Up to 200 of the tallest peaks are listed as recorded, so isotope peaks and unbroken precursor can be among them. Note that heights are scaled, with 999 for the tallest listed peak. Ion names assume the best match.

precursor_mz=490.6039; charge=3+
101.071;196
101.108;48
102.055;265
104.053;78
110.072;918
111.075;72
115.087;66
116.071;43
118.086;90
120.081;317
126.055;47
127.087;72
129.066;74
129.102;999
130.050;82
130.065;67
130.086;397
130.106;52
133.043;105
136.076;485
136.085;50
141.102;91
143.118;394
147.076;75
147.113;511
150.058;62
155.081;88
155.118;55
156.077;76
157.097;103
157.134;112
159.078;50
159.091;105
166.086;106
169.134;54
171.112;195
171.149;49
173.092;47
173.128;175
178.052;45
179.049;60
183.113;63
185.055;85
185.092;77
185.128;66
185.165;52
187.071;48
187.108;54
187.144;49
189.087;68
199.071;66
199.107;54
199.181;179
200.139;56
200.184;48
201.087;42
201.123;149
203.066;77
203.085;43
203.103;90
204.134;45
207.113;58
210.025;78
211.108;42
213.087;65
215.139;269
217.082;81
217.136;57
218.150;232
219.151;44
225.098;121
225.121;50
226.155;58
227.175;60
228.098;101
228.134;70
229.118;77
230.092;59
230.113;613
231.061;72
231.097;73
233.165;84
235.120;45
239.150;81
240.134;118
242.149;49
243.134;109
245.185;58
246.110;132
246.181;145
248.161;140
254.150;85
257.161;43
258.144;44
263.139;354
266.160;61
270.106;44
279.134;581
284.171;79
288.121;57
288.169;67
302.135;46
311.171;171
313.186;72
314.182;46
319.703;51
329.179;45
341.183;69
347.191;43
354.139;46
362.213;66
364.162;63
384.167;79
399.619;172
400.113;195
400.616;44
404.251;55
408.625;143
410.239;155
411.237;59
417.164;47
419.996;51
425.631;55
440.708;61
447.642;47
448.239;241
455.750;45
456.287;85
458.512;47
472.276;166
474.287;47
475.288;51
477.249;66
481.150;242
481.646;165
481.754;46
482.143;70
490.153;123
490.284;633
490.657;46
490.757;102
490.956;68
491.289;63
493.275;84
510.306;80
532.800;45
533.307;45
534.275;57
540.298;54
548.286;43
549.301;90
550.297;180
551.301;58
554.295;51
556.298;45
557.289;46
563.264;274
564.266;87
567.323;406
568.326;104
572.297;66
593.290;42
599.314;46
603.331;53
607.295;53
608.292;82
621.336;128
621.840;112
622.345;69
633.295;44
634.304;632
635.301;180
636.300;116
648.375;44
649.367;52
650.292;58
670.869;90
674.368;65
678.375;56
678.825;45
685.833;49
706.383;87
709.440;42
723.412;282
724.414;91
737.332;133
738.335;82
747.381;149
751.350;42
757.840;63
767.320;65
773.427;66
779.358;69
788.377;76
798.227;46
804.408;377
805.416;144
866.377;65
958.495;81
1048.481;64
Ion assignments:
| m/z | ion |
|---|---|
| 147.113 | y1+ +K |
| 218.150 | y2+ +A |
| 347.191 | y3+ +E |
| 448.239 | y4+ +T |
| 563.264 | y5+ +D |
| 634.304 | y6+ +A |
| 747.381 | y7+ +L |
| 804.408 | y8+ +G |
| 257.161 | b2+ +KQ |
| 510.306 | b5+ +PGV |
| 567.323 | b6+ +G |
| 284.171 | b6++ |
| 723.412 | b8+ +VG |
| 362.213 | b8++ |
| 129.102 | y1-H2O+ |
| 130.086 | y1-NH3+ |
| 200.139 | y2-H2O+ |
| 201.123 | y2-NH3+ |
| 329.179 | y3-H2O+ |
| 239.150 | b2-H2O+ |
| 240.134 | b2-NH3+ |
| 120.081 | b2-H2O++ |
| 493.275 | b5-NH3+ |
| 550.297 | b6-NH3+ |
| 648.375 | b7-H2O+ |
| 649.367 | b7-NH3+ |
| 706.383 | b8-NH3+ |
| 410.239 | b9-NH3++ |
| 101.108 | a1+ |
| 242.149 | internal-GLA |
| 254.150 | internal-PGV |
| 270.106 | internal-ADT-H2O |
| 288.121 | internal-ADT |
| 302.135 | internal-TEA |
| 311.171 | internal-PGVG |
| 313.186 | internal-GVGV |
| 417.164 | internal-ADTE |
| 101.071 | immonium Q |
| 102.055 | immonium E |
| 551.301 | b6-NH3+ iso1 |
| 564.266 | y5+ iso1 |
| 568.326 | b6+ iso1 |
| 724.414 | b8+ iso1 |
| 805.416 | y8+ iso1 |
Top candidate: KQPGVGVGLADTEAK
Reliability: almost certain, 99%
Formula: C63H108N18O22 | Error: +0.9 ppm | Matched intensity: 34% | Backbone bonds with an ion: 11 of 14 | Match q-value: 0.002 | Observed mass: 1468.790 Da | Residues whose order the peaks leave open: K1-Q2, P3-V5

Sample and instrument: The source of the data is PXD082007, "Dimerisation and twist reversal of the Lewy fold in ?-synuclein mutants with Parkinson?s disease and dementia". The origin of the sample is Homo sapiens. Conditions of this sample: material: brain; extract: sarkosyl-insoluble fraction; method: label-free LC-MS/MS, Q Exactive Plus. Peptides were produced with trypsin as the protease. For these spectra the fragmentation method was HCD.